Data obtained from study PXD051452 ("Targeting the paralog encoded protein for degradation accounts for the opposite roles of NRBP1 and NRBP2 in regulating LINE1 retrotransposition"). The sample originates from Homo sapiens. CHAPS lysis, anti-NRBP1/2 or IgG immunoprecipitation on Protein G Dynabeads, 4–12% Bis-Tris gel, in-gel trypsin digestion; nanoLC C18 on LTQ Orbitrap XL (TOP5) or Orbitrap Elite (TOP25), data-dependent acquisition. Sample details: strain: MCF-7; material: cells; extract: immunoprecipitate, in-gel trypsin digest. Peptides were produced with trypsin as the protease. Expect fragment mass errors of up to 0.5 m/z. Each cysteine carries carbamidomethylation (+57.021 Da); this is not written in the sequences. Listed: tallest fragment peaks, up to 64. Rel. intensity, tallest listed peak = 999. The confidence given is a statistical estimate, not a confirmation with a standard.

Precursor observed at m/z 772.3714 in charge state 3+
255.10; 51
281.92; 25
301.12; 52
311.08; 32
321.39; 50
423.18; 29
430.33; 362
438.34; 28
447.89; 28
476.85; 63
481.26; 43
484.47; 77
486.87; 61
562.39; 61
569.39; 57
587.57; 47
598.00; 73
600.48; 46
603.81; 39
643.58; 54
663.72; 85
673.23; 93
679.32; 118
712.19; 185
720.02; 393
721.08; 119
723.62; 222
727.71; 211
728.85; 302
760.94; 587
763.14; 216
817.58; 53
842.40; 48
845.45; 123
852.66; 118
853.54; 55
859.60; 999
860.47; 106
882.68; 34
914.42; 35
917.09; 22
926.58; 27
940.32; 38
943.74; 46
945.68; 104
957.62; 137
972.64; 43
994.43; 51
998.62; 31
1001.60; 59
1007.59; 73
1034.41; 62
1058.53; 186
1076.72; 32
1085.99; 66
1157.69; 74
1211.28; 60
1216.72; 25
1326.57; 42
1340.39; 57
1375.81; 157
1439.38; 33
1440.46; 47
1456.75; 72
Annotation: 301.12 -> a3, 311.08 -> b3-H2O, 430.33 -> y8++, 481.26 -> b5-H2O, 562.39 -> y5, 673.23 -> y12++ or y6-H2O, 720.02 -> b13-H2O++, 723.62 -> y13++, 728.85 -> b13++, 859.60 -> y8, 860.47 -> y8 isotope, 972.64 -> y9, 1034.41 -> b19++, 1058.53 -> y19++, 1216.72 -> y11, 1456.75 -> b13
First choice: QAEVANQETKEDLPAENGE(+14.02)TK
Chance of being right: 0.80
Measured neutral mass: 2314.092 Da